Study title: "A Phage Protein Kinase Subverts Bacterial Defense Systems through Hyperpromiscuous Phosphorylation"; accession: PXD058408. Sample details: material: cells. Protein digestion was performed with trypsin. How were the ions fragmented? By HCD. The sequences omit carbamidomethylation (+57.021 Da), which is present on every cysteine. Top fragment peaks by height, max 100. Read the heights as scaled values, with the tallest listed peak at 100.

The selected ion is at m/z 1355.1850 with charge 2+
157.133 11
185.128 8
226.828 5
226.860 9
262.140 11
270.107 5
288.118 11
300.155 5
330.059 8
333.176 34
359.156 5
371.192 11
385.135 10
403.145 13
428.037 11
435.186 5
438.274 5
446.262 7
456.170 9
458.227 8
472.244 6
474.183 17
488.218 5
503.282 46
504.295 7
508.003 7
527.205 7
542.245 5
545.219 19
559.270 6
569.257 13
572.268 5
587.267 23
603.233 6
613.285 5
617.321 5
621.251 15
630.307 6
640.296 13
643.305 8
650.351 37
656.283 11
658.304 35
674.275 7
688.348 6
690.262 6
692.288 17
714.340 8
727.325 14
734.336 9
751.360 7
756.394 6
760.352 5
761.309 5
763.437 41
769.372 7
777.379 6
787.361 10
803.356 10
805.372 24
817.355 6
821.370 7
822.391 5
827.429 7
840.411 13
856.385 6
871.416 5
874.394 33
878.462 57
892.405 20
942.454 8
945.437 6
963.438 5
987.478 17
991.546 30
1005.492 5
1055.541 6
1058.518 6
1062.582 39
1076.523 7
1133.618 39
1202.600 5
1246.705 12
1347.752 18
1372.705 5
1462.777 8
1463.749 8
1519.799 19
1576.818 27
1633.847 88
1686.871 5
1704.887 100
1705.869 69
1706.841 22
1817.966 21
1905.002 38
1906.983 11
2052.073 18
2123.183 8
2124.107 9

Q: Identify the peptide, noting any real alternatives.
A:
- AIADSEAFSIAGGGDTLAAIDLFGIADK | almost certain

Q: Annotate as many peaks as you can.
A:
* 262.140 = y2
* 333.176 = y3
* 446.262 = y4
* 503.282 = y5
* 650.351 = y6
* 763.437 = y7
* 878.462 = y8
* 991.546 = y9
* 1062.582 = y10
* 1133.618 = y11
* 1246.705 = y12
* 1347.752 = y13
* 1462.777 = y14
* 1519.799 = y15
* 1576.818 = y16
* 1633.847 = y17
* 1704.887 = y18
* 1817.966 = y19
* 1905.002 = y20
* 2052.073 = y21
* 185.128 = b2
* 371.192 = b4
* 458.227 = b5
* 587.267 = b6
* 658.304 = b7
* 805.372 = b8
* 892.405 = b9
* 1005.492 = b10
* 1076.523 = b11
* 1686.871 = y18-H2O
* 569.257 = b6-H2O
* 640.296 = b7-H2O
* 787.361 = b8-H2O
* 874.394 = b9-H2O
* 987.478 = b10-H2O
* 1058.518 = b11-H2O
* 157.133 = a2
* 559.270 = a6
* 630.307 = a7
* 777.379 = a8
* 270.107 = int SEA-H2O
* 288.118 = int SEA
* 300.155 = int IAD
* 403.145 = int ADSE
* 435.186 = int SEAF

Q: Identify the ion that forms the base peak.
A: m/z 1704.887, ion y18, the last 18 residues (AGGGDTLAAIDLFGIADK), charge 1+.

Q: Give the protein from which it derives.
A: Phosphoglycerate kinase (pgk, Q8XD03), residues 328 to 355.